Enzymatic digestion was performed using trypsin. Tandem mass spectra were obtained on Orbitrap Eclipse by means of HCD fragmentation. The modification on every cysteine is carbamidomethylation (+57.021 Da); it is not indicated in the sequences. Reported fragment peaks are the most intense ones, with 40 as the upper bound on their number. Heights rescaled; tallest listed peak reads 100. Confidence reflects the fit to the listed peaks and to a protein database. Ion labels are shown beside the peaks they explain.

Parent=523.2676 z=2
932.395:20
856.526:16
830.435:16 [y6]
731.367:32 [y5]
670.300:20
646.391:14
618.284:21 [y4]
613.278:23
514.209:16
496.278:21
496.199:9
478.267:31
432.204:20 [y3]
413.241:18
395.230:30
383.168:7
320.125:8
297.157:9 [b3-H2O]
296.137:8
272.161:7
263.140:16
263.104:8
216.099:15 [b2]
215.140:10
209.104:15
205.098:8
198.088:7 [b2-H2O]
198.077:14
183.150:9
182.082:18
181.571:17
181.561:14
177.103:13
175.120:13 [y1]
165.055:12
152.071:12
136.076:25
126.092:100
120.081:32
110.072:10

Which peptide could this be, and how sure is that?
NTVLWPCR
Estimated probability: 99%